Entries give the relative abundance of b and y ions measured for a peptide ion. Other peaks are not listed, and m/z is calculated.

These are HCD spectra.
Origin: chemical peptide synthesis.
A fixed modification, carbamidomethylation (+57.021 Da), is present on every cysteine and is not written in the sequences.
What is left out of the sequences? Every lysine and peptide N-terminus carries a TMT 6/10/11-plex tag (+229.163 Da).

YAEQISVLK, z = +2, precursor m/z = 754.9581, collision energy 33
  (376.276,100%) [y1]
  (675.460,95%) [y4]
  (393.234,66%) [b1]
  (489.360,63%) [y2]
  (593.313,51%) [b3]
  (721.372,43%) [b4]
  (464.271,42%) [b2]
  (788.544,30%) [y5]
  (834.456,28%) [b5]
  (921.488,26%) [b6]
  (1133.640,24%) [b8]
  (588.428,23%) [y3]
  (1020.556,22%) [b7]
  (916.603,19%) [y6]
  (1116.683,18%) [y8]
  (1045.646,16%) [y7]

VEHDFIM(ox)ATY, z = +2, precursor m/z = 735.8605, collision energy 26
  (559.281,100%) [b7 2+]
  (594.800,49%) [b8 2+]
  (970.520,37%) [b6]
  (429.221,36%) [b5 2+]
  (485.763,29%) [b6 2+]
  (857.435,24%) [b5]
  (710.367,18%) [b4]
  (645.323,15%) [b9 2+]
  (1117.555,9%) [b7]
  (283.129,7%) [y2]
  (501.201,6%) [y4]
  (1188.592,4%) [b8]
  (182.081,3%) [y1]
  (458.281,3%) [b2]
  (329.239,2%) [b1]
  (354.166,2%) [y3]

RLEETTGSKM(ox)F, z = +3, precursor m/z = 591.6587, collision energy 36
  (379.224,100%) [b4 2+]
  (314.703,79%) [b3 2+]
  (730.927,76%) [b9 2+]
  (429.748,53%) [b5 2+]
  (508.782,53%) [b7 2+]
  (814.433,53%) [y5]
  (757.441,50%) [b4]
  (480.272,45%) [b6 2+]
  (166.086,42%) [y1]
  (552.298,42%) [b8 2+]
  (915.481,34%) [y6]
  (858.488,29%) [b5]
  (1016.557,29%) [b7]
  (670.380,26%) [y3]
  (1103.589,26%) [b8]
  (193.639,21%) [b1 2+]
  (313.122,18%) [y2]
  (628.398,18%) [b3]
  (959.536,18%) [b6]
  (386.271,16%) [b1]

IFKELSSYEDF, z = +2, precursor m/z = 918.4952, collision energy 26
  (835.956,100%) [b10 2+]
  (778.442,44%) [b9 2+]
  (713.921,16%) [b8 2+]
  (545.357,10%) [b5 2+]
  (632.389,10%) [b7 2+]
  (588.873,8%) [b6 2+]
  (343.254,5%) [b1]
  (490.323,2%) [b2]
  (976.623,2%) [b4]
  (1089.707,2%) [b5]
  (1493.736,2%) [y10]
  (573.219,1%) [y4]
  (747.283,1%) [y6]
  (847.581,1%) [b3]
  (860.367,1%) [y7]
  (1176.739,1%) [b6]

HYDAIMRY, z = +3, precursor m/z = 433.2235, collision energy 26
  (323.163,100%) [b3 2+]
  (367.229,75%) [b1]
  (469.223,62%) [y3]
  (653.344,58%) [y5]
  (768.371,46%) [y6]
  (582.307,38%) [y4]
  (716.357,27%) [b4]
  (358.682,26%) [b4 2+]
  (645.319,20%) [b3]
  (184.118,10%) [b1 2+]
  (530.292,6%) [b2]
  (265.650,5%) [b2 2+]
  (182.081,4%) [y1]
  (338.182,4%) [y2]
  (931.434,4%) [y7]
  (291.657,3%) [y4 2+]
  (829.441,2%) [b5]

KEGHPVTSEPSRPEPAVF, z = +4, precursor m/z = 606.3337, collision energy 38
  (455.779,100%) [b4 2+]
  (166.086,43%) [y1]
  (720.060,36%) [b16 3+]
  (664.030,29%) [b14 3+]
  (553.840,19%) [b6 2+]
  (696.381,15%) [b15 3+]
  (910.551,13%) [b4]
  (504.306,11%) [b5 2+]
  (712.401,11%) [b9 2+]
  (265.155,7%) [y2]
  (387.250,7%) [b3 2+]
  (999.526,7%) [y9]
  (358.739,5%) [b2 2+]
  (588.665,5%) [b12 3+]
  (773.492,5%) [b3]
  (369.562,4%) [b6 3+]
  (1079.586,4%) [b16 2+]
  (604.364,3%) [b7 2+]
  (716.471,3%) [b2]
  (753.083,3%) [b17 3+]
  (304.189,2%) [b4 3+]
  (336.539,2%) [b5 3+]
  (587.428,2%) [b1]
  (621.016,2%) [b13 3+]
  (647.880,2%) [b8 2+]
  (1316.648,2%) [y12]
  (475.270,1%) [b9 3+]
  (995.542,1%) [b14 2+]
  (1215.600,1%) [y11]

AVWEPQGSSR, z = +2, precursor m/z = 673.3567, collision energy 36
  (631.316,100%) [y6]
  (715.398,98%) [b4]
  (175.119,83%) [y1]
  (301.207,48%) [b1]
  (400.276,42%) [b2]
  (946.438,38%) [y8]
  (1045.506,37%) [y9]
  (586.355,35%) [b3]
  (1171.594,21%) [b9]
  (760.358,12%) [y7]
  (940.509,8%) [b6]
  (812.450,7%) [b5]
  (997.530,6%) [b7]
  (406.204,5%) [y4]
  (262.151,4%) [y2]

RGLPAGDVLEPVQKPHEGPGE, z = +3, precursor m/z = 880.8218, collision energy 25
  (960.078,100%) [b14 2+]
  (619.359,80%) [b10 2+]
  (702.378,75%) [y11 2+]
  (722.310,52%) [y7]
  (1237.710,32%) [b10]
  (1403.748,25%) [y11]
  (448.761,23%) [b7 2+]
  (554.837,18%) [b9 2+]
  (872.975,18%) [y14 2+]
  (896.515,16%) [b7]
  (1077.133,16%) [b16 2+]
  (781.449,14%) [b13 2+]
  (498.295,11%) [b8 2+]
  (667.885,11%) [b11 2+]
  (717.419,11%) [b12 2+]
  (766.899,11%) [y12 2+]
  (1141.655,11%) [b17 2+]
  (302.135,9%) [y3]
  (359.156,7%) [y4]
  (488.199,7%) [y5]
  (604.317,7%) [y9 2+]
  (823.441,7%) [y13 2+]
  (1043.044,7%) [y18 2+]
  (1079.568,7%) [y8]
  (1108.668,7%) [b9]
  (1170.165,7%) [b18 2+]
  (1207.627,7%) [y9]
  (386.271,5%) [b1]
  (540.288,5%) [y8 2+]
  (556.377,5%) [b3]
  (995.584,5%) [b8]
  (1433.831,2%) [b12]
  (1532.791,2%) [y12]

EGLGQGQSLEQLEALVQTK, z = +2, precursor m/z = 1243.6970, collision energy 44
  (416.234,100%) [b2]
  (359.213,88%) [b1]
  (376.276,71%) [y1]
  (529.318,70%) [b3]
  (714.398,68%) [b5]
  (477.323,65%) [y2]
  (586.340,58%) [b4]
  (899.478,54%) [b7]
  (605.382,48%) [y3]
  (986.510,39%) [b8]
  (771.420,37%) [b6]
  (704.450,30%) [y4]
  (1228.637,25%) [b10]
  (1099.594,15%) [b9]
  (1356.696,12%) [b11]
  (817.534,11%) [y5]
  (888.572,11%) [y6]
  (1017.614,6%) [y7]
  (1469.780,3%) [b12]
  (1598.822,3%) [b13]
  (1130.698,2%) [y8]
  (1669.859,1%) [b14]

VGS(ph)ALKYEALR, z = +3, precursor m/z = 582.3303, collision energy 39
  (175.119,100%) [y1]
  (359.240,44%) [y3]
  (329.239,28%) [b1]
  (596.866,23%) [y8 2+]
  (386.260,15%) [b2]
  (651.346,14%) [y5]
  (547.822,11%) [b6 2+]
  (288.203,10%) [y2]
  (504.806,10%) [y6 2+]
  (561.348,9%) [y7 2+]
  (488.283,7%) [y4]
  (693.875,4%) [b8 2+]
  (1008.604,2%) [y6]

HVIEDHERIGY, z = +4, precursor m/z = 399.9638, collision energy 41
  (367.229,100%) [b1]
  (466.298,37%) [b2]
  (637.330,28%) [y5]
  (508.288,18%) [y4]
  (774.389,18%) [y6]
  (184.118,13%) [b1 2+]
  (182.081,12%) [y1]
  (387.698,7%) [y6 2+]
  (823.451,7%) [b5]
  (889.416,6%) [y7]
  (1018.459,6%) [y8]
  (239.103,5%) [y2]
  (579.382,4%) [b3]
  (233.652,1%) [b2 2+]
  (352.187,1%) [y3]
  (412.229,1%) [b5 2+]
  (445.212,1%) [y7 2+]
  (480.759,1%) [b6 2+]

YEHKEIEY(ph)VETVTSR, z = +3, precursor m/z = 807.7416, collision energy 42
  (175.119,100%) [y1]
  (522.276,87%) [b2]
  (573.321,75%) [b5 2+]
  (694.385,59%) [b7 2+]
  (563.315,58%) [y5]
  (393.234,54%) [b1]
  (363.199,41%) [y3]
  (508.800,39%) [b4 2+]
  (659.335,36%) [b3]
  (815.900,31%) [b8 2+]
  (262.151,29%) [y2]
  (629.863,29%) [b6 2+]
  (462.267,27%) [y4]
  (692.357,20%) [y6]
  (791.426,15%) [y7]
  (1034.455,13%) [y8]
  (1276.582,12%) [y10]
  (929.955,11%) [b10 2+]
  (865.434,10%) [b9 2+]
  (330.171,6%) [b3 2+]
  (1124.053,5%) [b14 2+]
  (1163.498,5%) [y9]
  (950.474,4%) [y13 2+]

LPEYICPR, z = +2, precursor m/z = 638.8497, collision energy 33
  (934.445,100%) [y7]
  (343.254,66%) [b1]
  (708.350,21%) [y5]
  (732.413,14%) [b4]
  (845.497,11%) [b5]
  (569.350,10%) [b3]
  (1005.528,9%) [b6]
  (272.172,8%) [y2]
  (175.119,5%) [y1]
  (837.392,5%) [y6]
  (467.726,4%) [y7 2+]